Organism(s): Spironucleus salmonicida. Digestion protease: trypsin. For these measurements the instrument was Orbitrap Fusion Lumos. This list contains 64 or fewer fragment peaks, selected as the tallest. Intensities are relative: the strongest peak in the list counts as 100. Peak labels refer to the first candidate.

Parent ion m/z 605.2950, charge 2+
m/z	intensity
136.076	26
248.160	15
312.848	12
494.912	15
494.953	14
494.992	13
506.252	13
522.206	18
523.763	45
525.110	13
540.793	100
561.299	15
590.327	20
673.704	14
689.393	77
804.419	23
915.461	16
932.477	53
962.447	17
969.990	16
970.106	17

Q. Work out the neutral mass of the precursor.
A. 1208.575 Da, found by subtracting 1.00728 from the m/z and multiplying the difference by 2.

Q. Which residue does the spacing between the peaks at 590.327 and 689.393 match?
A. The gap comes to 99.066. The residue that fits is valine (V), residue mass 99.068.

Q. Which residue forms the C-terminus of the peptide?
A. That is lysine (K).

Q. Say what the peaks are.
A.
* 248.160 = y2 +TK
* 590.327 = y5 +GRE
* 689.393 = y6 +V
* 804.419 = y7 +D
* 932.477 = y8 +Q
* 523.763 = y9++ +N
* 915.461 = y8-NH3
* 136.076 = immonium Y

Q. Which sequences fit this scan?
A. {"YNQDVGRETK": "99%"}

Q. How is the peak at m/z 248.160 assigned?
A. Identity of m/z 248.160: y2 - the last 2 residues (TK), charge 1+.

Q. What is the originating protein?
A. Uncharacterized protein (SS50377_25833, A0A9P8LP12), residues 161 to 170; it is shared, with other genes numbering 2.